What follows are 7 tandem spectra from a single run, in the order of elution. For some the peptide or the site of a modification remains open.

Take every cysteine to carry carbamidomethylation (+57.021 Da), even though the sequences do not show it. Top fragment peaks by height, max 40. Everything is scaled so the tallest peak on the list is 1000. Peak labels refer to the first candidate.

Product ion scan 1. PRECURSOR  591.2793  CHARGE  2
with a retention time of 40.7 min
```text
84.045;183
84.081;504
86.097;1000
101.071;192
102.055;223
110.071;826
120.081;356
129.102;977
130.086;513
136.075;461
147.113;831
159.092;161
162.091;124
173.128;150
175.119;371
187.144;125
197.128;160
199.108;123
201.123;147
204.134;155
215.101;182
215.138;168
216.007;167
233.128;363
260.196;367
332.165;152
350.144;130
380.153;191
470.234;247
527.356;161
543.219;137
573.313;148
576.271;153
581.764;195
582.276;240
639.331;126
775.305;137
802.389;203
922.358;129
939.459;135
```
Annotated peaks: y1 +K = 147.113, y2 +L = 260.196, y5 +SYE = 639.331, y6 +Y = 802.389, y7 +H = 939.459, y7 2+ = 470.234, b3 +[Delta:H(2)C(2)]-SEH = 380.153, b4 +Y = 543.219, b7 +SYE = 922.358, y1-H2O = 129.102, y1-NH3 = 130.086, b6-H2O = 775.305, a2 = 215.101, precursor-H2O 2+ = 582.276, immonium E-H2O = 84.045, immonium K-NH3 = 84.081, immonium L/I = 86.097, immonium E = 102.055, immonium H = 110.071, immonium Y = 136.075
Candidate: [Delta:H(2)C(2)]-SEHYSYELK - 80%

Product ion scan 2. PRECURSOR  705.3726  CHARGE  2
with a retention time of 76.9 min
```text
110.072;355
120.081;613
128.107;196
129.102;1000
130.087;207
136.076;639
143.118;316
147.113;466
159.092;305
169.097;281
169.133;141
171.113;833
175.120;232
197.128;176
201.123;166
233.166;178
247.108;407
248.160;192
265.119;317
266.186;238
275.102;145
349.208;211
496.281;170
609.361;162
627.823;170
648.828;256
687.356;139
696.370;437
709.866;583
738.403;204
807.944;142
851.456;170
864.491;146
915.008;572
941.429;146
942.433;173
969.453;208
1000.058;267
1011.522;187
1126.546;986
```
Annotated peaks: y1 +K = 147.113, y2 +T = 248.160, y3 +T = 349.208, y4 +F = 496.281, y5 +L = 609.361, y6 +E = 738.403, y8 +CI = 1011.522, y9 +D = 1126.546, y10 2+ +K = 627.823, y1-H2O = 129.102, y1-NH3 = 130.087, b2-H2O = 266.186, a1 = 128.107, precursor-H2O 2+ = 696.370, immonium F = 120.081
Candidate: [Acetyl]-LKDCIELFTTK - 90%
Bond coverage: 9 of 10
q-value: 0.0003

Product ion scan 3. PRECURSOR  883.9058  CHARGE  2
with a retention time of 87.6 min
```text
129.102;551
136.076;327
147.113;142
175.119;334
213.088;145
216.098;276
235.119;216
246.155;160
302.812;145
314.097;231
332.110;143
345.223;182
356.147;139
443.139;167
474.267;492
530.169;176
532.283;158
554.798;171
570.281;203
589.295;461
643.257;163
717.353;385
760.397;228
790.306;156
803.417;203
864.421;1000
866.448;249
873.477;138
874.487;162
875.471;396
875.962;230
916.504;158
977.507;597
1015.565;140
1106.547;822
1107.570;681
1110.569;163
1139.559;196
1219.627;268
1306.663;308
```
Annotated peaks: y1 +R = 175.119, y2 +A = 246.155, y3 +V = 345.223, y4 +E = 474.267, y5 +N[Deamidated] = 589.295, y6 +Q = 717.353, y7 +F = 864.421, y8 +I = 977.507, y9 +E = 1106.547, y10 +L = 1219.627, y11 +S = 1306.663, b3 +DDT = 332.110, b7 = 790.306, b3-H2O = 314.097, b4-H2O = 443.139, b5-H2O = 530.169, b6-H2O = 643.257
Candidate: DDTESLEIFQN[Deamidated]EVAR - 99%
Bond coverage: 12 of 14
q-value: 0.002

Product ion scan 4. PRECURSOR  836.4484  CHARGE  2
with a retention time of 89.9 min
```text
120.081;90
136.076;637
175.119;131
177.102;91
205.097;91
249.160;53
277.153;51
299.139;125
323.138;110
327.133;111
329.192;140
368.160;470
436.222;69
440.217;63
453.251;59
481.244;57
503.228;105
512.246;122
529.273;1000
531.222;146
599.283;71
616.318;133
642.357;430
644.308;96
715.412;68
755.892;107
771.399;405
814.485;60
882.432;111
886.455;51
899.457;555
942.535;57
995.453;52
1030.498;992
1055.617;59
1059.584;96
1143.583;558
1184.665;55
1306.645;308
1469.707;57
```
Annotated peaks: y1 +R = 175.119, y3 +PG = 329.192, y7 = 715.412, y8 +V = 814.485, y9 +Q = 942.535, y10 +L = 1055.617, y11 +E = 1184.665
Candidate: [Acetyl]-TSSGLELQVVTSVPGR - 35%

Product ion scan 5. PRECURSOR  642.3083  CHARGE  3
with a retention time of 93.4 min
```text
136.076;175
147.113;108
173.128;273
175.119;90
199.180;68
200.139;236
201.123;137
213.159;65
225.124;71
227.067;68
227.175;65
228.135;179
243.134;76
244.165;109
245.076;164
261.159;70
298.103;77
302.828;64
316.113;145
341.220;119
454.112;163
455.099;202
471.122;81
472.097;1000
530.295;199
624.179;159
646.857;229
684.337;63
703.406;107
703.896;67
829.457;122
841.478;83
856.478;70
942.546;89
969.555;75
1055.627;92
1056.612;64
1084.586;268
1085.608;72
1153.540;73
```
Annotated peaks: y1 +K = 147.113, y9 = 1153.540, y11 2+ +TL = 684.337, b2 +[Acetyl]-SD = 245.076, b3 +A = 316.113, b2-H2O = 227.067, b3-H2O = 298.103, immonium Y = 136.076
Candidate: [Acetyl]-SDALETLGFLNHYQM[Oxidation]K - 35%

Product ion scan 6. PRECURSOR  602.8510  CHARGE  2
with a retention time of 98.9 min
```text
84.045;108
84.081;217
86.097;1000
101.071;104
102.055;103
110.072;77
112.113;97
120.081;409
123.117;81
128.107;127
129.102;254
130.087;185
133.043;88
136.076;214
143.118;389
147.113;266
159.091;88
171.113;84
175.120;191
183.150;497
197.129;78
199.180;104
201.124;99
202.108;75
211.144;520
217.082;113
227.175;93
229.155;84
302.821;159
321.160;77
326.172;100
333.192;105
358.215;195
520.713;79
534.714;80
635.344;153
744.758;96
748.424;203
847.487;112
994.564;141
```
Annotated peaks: y1 +K = 147.113, y6 = 635.344, y7 +L = 748.424, y8 +V = 847.487, y9 +F = 994.564, b2 +[Delta:H(2)C(2)]-LA = 211.144, b3 +F = 358.215, y1-H2O = 129.102, y1-NH3 = 130.087, a1 = 112.113, a2 = 183.150, internal LS = 201.124, immonium K-NH3 = 84.081, immonium L/I = 86.097, immonium F = 120.081
Candidate: [Delta:H(2)C(2)]-LAFVLSSNSLK - 80%

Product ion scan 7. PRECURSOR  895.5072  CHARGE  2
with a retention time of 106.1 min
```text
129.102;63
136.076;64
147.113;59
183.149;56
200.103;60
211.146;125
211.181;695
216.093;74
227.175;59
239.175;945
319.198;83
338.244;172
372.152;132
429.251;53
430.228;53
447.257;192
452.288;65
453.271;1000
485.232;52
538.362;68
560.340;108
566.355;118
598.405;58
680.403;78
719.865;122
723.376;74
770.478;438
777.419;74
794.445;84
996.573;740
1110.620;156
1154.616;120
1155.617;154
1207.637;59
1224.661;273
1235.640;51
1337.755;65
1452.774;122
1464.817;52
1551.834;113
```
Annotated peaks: y1 +K = 147.113, y3 +TA = 319.198, y4 +Q = 447.257, y5 +I = 560.340, y7 +PL = 770.478, y9 +PE = 996.573, y10 +N = 1110.620, y11 +N = 1224.661, y12 +I = 1337.755, y13 +D = 1452.774, y14 +V = 1551.834, b2 +[Delta:H(2)C(2)]-VL = 239.175, b3 +V = 338.244, b4 +D = 453.271, b5 +I = 566.355, b6 +N = 680.403, b7 +N = 794.445, y1-H2O = 129.102, y4-NH3 = 430.228, y11-NH3 = 1207.637, b7-NH3 = 777.419, a2 = 211.181, a5 = 538.362, internal PL-CO = 183.149, internal PL = 211.146, internal LI = 227.175, internal PLIQ = 452.288
Candidate: [Delta:H(2)C(2)]-VLVDINNPEPLIQTAK - 85%
Bond coverage: 11 of 15
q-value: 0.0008

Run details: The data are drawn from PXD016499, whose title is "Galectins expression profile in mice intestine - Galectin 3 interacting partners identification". The sample is from Mus musculus. Experimental condition: strain: C57BL/6; material: jejunum enterocytes. The proteins underwent trypsin digestion. Fragmentation technique: HCD.